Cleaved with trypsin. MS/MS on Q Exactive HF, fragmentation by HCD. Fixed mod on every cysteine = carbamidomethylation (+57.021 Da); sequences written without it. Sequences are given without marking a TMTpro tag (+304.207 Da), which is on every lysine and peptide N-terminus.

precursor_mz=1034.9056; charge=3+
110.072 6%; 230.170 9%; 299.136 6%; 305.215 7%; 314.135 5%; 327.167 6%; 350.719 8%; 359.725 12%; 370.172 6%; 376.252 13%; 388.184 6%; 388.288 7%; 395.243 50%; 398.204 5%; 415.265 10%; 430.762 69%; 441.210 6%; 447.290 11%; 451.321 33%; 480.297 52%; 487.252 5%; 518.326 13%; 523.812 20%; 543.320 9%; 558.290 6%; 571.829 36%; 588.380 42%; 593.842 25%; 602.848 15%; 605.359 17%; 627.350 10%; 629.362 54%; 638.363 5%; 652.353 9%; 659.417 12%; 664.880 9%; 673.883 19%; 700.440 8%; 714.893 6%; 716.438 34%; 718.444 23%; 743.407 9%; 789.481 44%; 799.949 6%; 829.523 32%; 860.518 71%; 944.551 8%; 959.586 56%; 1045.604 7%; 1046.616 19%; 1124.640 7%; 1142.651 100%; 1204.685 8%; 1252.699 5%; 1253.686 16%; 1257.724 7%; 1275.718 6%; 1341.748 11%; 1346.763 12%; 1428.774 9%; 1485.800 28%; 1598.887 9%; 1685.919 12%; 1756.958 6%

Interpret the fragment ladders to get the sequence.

Precursor m/z 1034.9056 at 3+ works out to 3101.695 Da neutral mass.

y series, C-terminal residue first, counted from water plus a proton (19.018):
y1 451.321: +432.303 = K(+304.21)
y2 588.380: +137.059 = H
y3 659.417: +71.037 = A
y4 716.438: +57.021 = G
y5 829.523: +113.085 = L/I
y6 944.551: +115.028 = D
y7 1045.604: +101.053 = T
y8 1142.651: +97.047 = P
y10 1341.748: +199.097 = possibly A + Q
y11 1428.774: +87.026 = S
y12 1485.800: +57.026 = G
y13 1598.887: +113.087 = L/I
y14 1685.919: +87.032 = S
y15 1756.958: +71.039 = A
What is left from the last y ion to MH+: 1345.74 = an open gap

b series, N-terminal residue first, counted from a proton (1.007):
b1 376.252: +375.245 = A with the terminal +304.21
b2 447.290: +71.038 = A
b3 518.326: +71.036 = A
b4 605.359: +87.033 = S
b5 718.444: +113.085 = L/I
b6 789.481: +71.037 = A
b7 860.518: +71.037 = A
b8 959.586: +99.068 = V
b9 1046.616: +87.030 = S
b11 1204.685: +158.069 = possibly A + S, or G + T
b12 1275.718: +71.033 = A
b13 1346.763: +71.045 = A

What the steps support is AAASLAAVS(158.069 Da)AAASLGS(199.097 Da)PTDLGAHK; they leave the rest open. Any L could be I.

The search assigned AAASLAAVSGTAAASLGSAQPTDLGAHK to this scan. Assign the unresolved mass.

The gap of 158.069 is GT, calculated 158.069.
The gap of 199.097 is AQ, calculated 199.096.
Calculated mass 3101.697 Da; observed 3101.695 Da.

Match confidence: 99%
What each peak is:
110.07,immonium H
305.22,whole tag
314.14,int. PTD
327.17,int. QPT
376.25,b1+
398.20,int. AQPT
415.27,y5++
447.29,b2+
451.32,y1+
518.33,b3+
571.83,y8++
588.38,y2+
605.36,b4+
627.35,y9-NH3++
659.42,y3+
714.89,y11++
716.44,y4+
718.44,b5+
743.41,y12++
789.48,b6+
799.95,y13++
829.52,y5+
860.52,b7+
944.55,y6+
959.59,b8+
1045.60,y7+
1046.62,b9+
1124.64,y8-H2O+
1142.65,y8+
1204.69,b11+
1252.70,y9-H2O+
1253.69,y9-NH3+
1257.72,b12-H2O+
1275.72,b12+
1341.75,y10+
1346.76,b13+
1428.77,y11+
1485.80,y12+
1598.89,y13+
1685.92,y14+
1756.96,y15+